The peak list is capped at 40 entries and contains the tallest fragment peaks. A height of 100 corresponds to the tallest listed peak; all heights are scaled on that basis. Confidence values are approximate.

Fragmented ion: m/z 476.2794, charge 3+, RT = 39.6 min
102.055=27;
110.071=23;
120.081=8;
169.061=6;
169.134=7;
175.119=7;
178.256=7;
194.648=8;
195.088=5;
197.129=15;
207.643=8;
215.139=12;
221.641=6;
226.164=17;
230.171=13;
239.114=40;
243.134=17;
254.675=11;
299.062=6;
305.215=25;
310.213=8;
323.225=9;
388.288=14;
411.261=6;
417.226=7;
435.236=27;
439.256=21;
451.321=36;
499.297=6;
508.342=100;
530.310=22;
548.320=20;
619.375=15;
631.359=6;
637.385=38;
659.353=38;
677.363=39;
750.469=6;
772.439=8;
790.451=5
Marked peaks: {"y1+": 451.321, "y1++": 226.164, "y2+": 508.342, "y2++": 254.675, "y3+": 637.385, "y4+": 750.469, "b2+": 239.114, "b4+": 435.236, "b5+": 548.320, "b6+": 677.363, "b7+": 790.451, "y3-H2O+": 619.375, "b4-H2O+": 417.226, "b5-H2O+": 530.310, "b6-H2O+": 659.353, "b7-H2O+": 772.439, "internal-PV-CO": 169.134, "internal-PV": 197.129, "internal-LE-CO": 215.139, "internal-LE": 243.134, "internal-PVL": 310.213, "internal-TPVL": 411.261, "internal-PVLE": 439.256, "Imm-E": 102.055, "Imm-H": 110.071, "intact tag": 305.215}
Possible sequences:
  HTPVLELEGK(+304.21) | 0.99
Molecular formula: C58[13C]7H108N14[15N]2O19
Monoisotopic mass: 1425.8152 Da
Precursor mass error: +0.8 ppm
Matched intensity: 85%
Bonds covered: 7 of 9
Protein match: Adenylyl cyclase-associated protein 2 (Cap2, Q9CYT6)
Protein's organism: Mus musculus

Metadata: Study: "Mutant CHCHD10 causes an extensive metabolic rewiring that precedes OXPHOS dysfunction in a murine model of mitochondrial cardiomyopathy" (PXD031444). Organism of origin: Mus musculus. Experimental condition: material: heart. Proteolysis: trypsin. Instrument = Orbitrap Fusion Lumos; fragmentation = HCD.